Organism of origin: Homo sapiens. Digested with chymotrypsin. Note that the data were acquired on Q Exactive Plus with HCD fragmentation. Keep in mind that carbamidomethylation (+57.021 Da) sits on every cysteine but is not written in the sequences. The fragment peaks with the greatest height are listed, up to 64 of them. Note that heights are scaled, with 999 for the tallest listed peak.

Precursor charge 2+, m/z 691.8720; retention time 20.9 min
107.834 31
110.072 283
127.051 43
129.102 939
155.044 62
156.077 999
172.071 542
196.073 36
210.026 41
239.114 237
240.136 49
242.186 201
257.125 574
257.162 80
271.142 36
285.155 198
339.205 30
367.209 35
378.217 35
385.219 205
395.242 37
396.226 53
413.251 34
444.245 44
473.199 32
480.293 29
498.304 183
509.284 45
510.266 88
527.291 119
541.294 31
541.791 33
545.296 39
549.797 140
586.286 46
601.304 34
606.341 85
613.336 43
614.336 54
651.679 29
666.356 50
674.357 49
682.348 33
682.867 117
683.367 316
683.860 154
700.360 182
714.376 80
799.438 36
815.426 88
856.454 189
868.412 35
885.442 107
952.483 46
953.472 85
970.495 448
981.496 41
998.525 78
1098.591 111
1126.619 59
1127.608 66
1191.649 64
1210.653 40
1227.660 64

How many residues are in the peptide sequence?
The peptide is 13 residues long.

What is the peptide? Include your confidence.
GNLKNGVSDIKTH, firm

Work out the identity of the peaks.
y1 156.08, y2 257.13, y3 385.22, y4 498.30, y5 613.34, y6 700.36, y7 799.44, y8 856.45, y9 970.50, y10 1098.59, y10^2 549.80, y11^2 606.34, b2 172.07, b3 285.16, b4 413.25, b5 527.29, b9 885.44, b10 998.53, b11 1126.62, b12 1227.66, b12^2 614.34, y2-H2O 239.11, y3-H2O 367.21, y4-H2O 480.29, y6-H2O 682.35, y9-H2O 952.48, y9-NH3 953.47, b2-NH3 155.04, b4-H2O 395.24, b4-NH3 396.23, b5-H2O 509.28, b5-NH3 510.27, b7-NH3 666.36, b9-NH3 868.41, b10-NH3 981.50, b12-NH3 1210.65, a3 257.16, parent-H2O^2 682.87, int. LK 242.19, int. NGV 271.14, int. SDIK 444.25, imm(H) 110.07

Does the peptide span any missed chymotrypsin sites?
1 skipped, after L3.